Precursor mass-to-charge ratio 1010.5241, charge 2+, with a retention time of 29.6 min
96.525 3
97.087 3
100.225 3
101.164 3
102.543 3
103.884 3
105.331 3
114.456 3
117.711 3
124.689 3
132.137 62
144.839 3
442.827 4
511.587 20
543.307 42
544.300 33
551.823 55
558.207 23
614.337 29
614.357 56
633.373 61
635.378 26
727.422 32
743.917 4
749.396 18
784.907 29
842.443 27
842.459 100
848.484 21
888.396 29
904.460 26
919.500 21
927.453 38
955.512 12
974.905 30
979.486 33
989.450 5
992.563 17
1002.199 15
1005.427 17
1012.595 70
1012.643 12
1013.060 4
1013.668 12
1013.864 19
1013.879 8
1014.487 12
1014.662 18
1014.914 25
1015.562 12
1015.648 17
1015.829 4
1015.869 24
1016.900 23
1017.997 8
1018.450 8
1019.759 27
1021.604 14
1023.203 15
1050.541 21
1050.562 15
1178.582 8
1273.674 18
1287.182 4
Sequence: [TMT6plex]-QGQALDEMAVDQEK[TMT6plex]
Reliability: 85%
Mods: a TMT 6/10/11-plex tag on the N-terminus and a TMT 6/10/11-plex tag on K14
Error: -0.6 ppm
Explained intensity: 21%
Backbone bonds with an ion: 5 of 13
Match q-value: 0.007
Order taken from the database: Q1-Q3, E7-D11, Q12-K14
Fragment ions:
96.525 3 ?
97.087 3 ?
100.225 3 ?
101.164 3 ?
102.543 3 ?
103.884 3 ?
105.331 3 ?
114.456 3 ?
117.711 3 ?
124.689 3 ?
132.137 62 ?
144.839 3 ?
442.827 4 ?
511.587 20 ?
543.307 42 b3+
544.300 33 ?
551.823 55 ?
558.207 23 ?
614.337 29 b4+
614.357 56 ?
633.373 61 y3+
635.378 26 ?
727.422 32 b5+
743.917 4 ?
749.396 18 ?
784.907 29 ?
842.443 27 ?
842.459 100 b6+
848.484 21 ?
888.396 29 ?
904.460 26 ?
919.500 21 ?
927.453 38 ?
955.512 12 ?
974.905 30 ?
979.486 33 ?
989.450 5 ?
992.563 17 ?
1002.199 15 ?
1005.427 17 ?
1012.595 70 ?
1012.643 12 ?
1013.060 4 ?
1013.668 12 ?
1013.864 19 ?
1013.879 8 ?
1014.487 12 ?
1014.662 18 ?
1014.914 25 ?
1015.562 12 ?
1015.648 17 ?
1015.829 4 ?
1015.869 24 ?
1016.900 23 ?
1017.997 8 ?
1018.450 8 ?
1019.759 27 ?
1021.604 14 ?
1023.203 15 ?
1050.541 21 ?
1050.562 15 ?
1178.582 8 y8+
1273.674 18 ?
1287.182 4 ?

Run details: The sample: organism: Haematococcus pluvialis; material: extracellular vesicles from culture medium; treatment: high light (350 µmol/m2/s) and sodium acetate (45 mM) stress; extract: exosome protein extraction kit, tryptic peptides; method: TMT labelling, HPLC fractionation, LC-MS/MS. Digest: trypsin.